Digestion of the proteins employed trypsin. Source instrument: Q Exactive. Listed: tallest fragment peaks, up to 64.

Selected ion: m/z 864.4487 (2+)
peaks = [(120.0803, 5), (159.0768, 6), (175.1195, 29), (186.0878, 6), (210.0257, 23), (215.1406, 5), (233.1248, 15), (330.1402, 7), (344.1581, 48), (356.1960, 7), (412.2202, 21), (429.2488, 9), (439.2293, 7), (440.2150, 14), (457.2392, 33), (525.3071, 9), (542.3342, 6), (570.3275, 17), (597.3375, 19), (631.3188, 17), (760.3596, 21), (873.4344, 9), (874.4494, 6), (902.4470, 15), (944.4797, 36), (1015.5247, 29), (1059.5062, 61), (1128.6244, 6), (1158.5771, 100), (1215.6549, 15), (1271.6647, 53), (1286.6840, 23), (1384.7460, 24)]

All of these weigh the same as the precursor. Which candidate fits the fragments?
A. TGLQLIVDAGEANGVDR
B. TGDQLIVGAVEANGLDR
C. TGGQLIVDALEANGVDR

Answer: C

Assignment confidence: confident, 99%
Peak labels: y11 (1158.5771); y10 (1059.5062); y12 (1271.6647); b4 (344.1581); y9 (944.4797); b5 (457.2392); y1 (175.1195); y13 (1384.7460); y7 (760.3596); y6 (631.3188); b6 (570.3275); b5-NH3 (440.2150); a5 (429.2488); y8 (873.4344); b5-H2O (439.2293); int GGQL (356.1960); int GQ (186.0878); a6 (542.3342); b2 (159.0768)